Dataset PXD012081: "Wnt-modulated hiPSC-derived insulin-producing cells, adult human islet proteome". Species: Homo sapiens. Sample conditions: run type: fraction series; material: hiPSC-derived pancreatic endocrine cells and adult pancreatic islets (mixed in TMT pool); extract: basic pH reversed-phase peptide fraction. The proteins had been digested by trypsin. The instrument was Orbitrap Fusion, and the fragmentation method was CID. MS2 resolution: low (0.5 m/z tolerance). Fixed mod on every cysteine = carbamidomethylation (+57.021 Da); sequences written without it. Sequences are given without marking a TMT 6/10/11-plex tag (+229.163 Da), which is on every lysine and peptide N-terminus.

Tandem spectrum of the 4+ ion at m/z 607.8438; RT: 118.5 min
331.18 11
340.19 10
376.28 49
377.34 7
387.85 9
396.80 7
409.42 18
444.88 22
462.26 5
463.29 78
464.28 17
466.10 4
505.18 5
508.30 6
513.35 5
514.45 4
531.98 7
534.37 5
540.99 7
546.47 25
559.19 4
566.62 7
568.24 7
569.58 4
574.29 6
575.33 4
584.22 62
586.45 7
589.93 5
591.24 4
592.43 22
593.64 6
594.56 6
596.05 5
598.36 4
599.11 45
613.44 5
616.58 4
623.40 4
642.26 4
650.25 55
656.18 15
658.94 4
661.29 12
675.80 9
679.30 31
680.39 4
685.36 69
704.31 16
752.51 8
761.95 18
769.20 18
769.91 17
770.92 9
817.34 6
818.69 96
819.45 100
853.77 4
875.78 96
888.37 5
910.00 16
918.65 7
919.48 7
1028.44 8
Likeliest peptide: EFVVIAPAAHSDAVLSESK (confident, 99%)
PTMs: only the fixed ones
Calculated mass: 2427.3415 Da
Precursor error: +1.9 ppm
Intensity explained: 48%
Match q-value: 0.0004
Protein match: Rab3 GTPase-activating protein catalytic subunit (RAB3GAP1, Q15042)
Order not shown by the fragments: E1-V4, P7-A13
Assigned peaks:
  331.18 a1
  340.19 y4++
  376.28 y1
  377.34 y1 iso1
  409.42 b5++
  444.88 b6++
  463.29 y2
  464.28 y2 iso1
  592.43 y3
  661.29 y4-H2O
  679.30 y4
  680.39 y4 iso1
  704.31 b4
  761.95 y13-H2O++
  769.20 b13++
  817.34 b5
  819.45 b14++
  875.78 b15++
  910.00 b16-H2O++